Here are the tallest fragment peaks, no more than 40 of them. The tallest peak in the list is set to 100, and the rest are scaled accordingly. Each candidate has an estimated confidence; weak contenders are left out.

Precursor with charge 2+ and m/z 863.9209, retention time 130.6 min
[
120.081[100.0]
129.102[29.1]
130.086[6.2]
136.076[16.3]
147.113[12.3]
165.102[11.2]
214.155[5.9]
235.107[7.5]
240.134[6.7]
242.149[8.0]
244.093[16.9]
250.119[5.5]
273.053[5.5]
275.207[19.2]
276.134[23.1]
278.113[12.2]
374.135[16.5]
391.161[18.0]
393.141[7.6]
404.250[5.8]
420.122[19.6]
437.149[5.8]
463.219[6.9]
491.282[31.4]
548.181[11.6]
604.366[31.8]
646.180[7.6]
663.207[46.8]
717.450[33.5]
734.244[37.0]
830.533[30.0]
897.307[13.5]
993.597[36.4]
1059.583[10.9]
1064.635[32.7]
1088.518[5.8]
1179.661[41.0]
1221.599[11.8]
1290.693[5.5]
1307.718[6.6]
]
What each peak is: 147.113 y1; 275.207 y2; 404.250 y3; 491.282 y4; 604.366 y5; 717.450 y6; 830.533 y7; 993.597 y8; 1064.635 y9; 1179.661 y10; 1307.718 y11; 273.053 b2; 420.122 b3; 548.181 b4; 663.207 b5; 734.244 b6; 897.307 b7; 129.102 y1-H2O; 130.086 y1-NH3; 1290.693 y11-NH3; 646.180 b5-NH3; 235.107 internal AY; 244.093 internal QD; 276.134 internal FQ; 391.161 internal FQD; 463.219 internal DAYL; 120.081 imm F; 136.076 imm Y
Possible sequences:
1. C[Pyro-carbamidomethyl]EFQDAYLLLSEKK (likely)
Neutral mass: 1725.827 Da

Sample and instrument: The specimen is from Dicentrarchus labrax. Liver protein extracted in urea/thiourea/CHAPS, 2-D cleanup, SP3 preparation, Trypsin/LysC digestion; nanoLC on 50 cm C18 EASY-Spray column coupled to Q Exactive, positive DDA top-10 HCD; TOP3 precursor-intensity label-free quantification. Sample details: material: liver; time: 85 days of feeding. Digested with trypsin. These spectra were measured on Q Exactive.